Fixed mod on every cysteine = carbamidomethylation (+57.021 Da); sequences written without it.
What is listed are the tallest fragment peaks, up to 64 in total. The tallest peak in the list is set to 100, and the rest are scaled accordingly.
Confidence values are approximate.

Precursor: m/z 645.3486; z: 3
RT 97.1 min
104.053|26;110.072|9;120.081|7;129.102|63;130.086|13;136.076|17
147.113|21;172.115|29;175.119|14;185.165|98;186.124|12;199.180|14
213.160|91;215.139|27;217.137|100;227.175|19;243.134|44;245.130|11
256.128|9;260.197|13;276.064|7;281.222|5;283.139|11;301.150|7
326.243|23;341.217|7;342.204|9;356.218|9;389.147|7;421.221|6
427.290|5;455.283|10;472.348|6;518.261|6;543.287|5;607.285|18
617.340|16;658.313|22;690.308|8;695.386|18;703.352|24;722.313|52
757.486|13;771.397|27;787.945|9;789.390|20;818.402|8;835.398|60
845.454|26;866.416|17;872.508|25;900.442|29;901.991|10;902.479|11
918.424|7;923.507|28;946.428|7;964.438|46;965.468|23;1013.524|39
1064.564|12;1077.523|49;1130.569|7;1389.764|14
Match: MIDGKPEYKN(+0.98)GLDVLLK (secure, 99%)
PTMs: deamidation on N10; Precursor mass error: +0.5 ppm; Explained intensity: 30%; Protein match: Mitochondrial 2-oxoglutarate/malate carrier protein (Slc25a11, Q9CR62); Position in protein: 252-268; Species: Mus musculus; Precursor neutral mass: 1933.024 Da; Residues the ladder does not order: G4-K5, P6-K9, G11-D13, V14-L15
Annotation: immonium M = 104.053 | y1-H2O+ = 129.102 | y1-NH3+ = 130.086 | immonium Y = 136.076 | y1+ = 147.113 | a2+ = 217.137 | b2+ = 245.130 | y2+ = 260.197 | int. DGK = 301.150 | int. VLL = 326.243 | y4+ = 472.348 | int. KPEY = 518.261 | int. PEYKN(+0.98)G = 690.308 | y12++ = 695.386 | y7+ = 757.486 | y14++ = 787.945 | y15++ = 845.454 | y8+ = 872.508 | y16++ = 901.991 | y12+ = 1389.764

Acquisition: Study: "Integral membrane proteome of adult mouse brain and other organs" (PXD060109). The sample comes from Mus musculus. Experimental condition: genotype: wild type; material: heart; extract: integral membrane fraction (carbonate-extracted); time: adult. Cleavage enzyme: trypsin.